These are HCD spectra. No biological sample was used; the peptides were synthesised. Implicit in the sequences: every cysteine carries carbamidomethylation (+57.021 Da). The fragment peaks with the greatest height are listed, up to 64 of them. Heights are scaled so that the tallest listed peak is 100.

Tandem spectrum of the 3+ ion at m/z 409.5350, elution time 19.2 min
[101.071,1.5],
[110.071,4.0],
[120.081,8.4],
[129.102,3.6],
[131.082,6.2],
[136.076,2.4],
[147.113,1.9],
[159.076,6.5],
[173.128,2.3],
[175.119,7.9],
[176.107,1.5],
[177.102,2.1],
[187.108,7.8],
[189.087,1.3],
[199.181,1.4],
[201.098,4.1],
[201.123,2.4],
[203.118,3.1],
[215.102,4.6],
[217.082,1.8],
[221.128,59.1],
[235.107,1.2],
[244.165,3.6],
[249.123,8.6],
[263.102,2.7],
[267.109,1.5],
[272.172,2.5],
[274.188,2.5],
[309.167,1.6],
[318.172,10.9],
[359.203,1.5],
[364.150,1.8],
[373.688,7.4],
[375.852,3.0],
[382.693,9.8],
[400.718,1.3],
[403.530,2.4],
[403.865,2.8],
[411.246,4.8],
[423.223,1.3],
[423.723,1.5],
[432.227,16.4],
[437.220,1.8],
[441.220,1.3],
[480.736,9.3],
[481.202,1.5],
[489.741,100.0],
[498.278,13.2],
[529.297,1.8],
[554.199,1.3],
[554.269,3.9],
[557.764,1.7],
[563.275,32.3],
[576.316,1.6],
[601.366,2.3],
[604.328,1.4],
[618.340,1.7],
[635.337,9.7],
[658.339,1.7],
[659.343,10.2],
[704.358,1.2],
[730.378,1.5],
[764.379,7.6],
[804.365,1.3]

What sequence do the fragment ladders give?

Given a precursor m/z of 409.5350 and a charge of 3+, the neutral mass equals 1225.583 Da.

y series, read from the C-terminus, beginning at water plus a proton (19.018):
y1 175.119: +156.101 = R
y2 274.188: +99.069 = V
y3 411.246: +137.058 = H
y4 498.278: +87.032 = S
y5 635.337: +137.059 = H
y6 764.379: +129.042 = E
End of the y ladder to MH+: 462.21 = an unresolved gap

For the b series, read from the N-terminus and start from a proton (1.007):
b2 249.123: +248.116 = perhaps F + T (order unknown)
b3 364.150: +115.027 = D

b 364.150 plus y 764.379 differs from the neutral mass plus two protons by 99.07 = V

What the steps support is [gap 248.116]DVEHSHVR; they leave the rest open.

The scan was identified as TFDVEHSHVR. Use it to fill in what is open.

248.116 = TF (calculated 248.116)
Peptide mass: 1225.584 Da (calculated).

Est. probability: 99%
Identified fragments:
175.12 → y1
274.19 → y2
411.25 → y3
498.28 → y4
635.34 → y5
318.17 → y5++
764.38 → y6
382.69 → y6++
432.23 → y7++
489.74 → y8++
563.28 → y9++
375.85 → y9+++
249.12 → b2
364.15 → b3
309.17 → y5-H2O++
373.69 → y6-H2O++
423.22 → y7-H2O++
480.74 → y8-H2O++
554.27 → y9-H2O++
221.13 → a2
403.53 → precursor-H2O+++
187.11 → int(DV-CO)
215.10 → int(DV)
235.11 → int(FD-CO)
263.10 → int(FD)
267.11 → int(EH)
481.20 → int(DVEH)
110.07 → immonium H
120.08 → immonium F
403.87 → precursor-H2O+++ M+1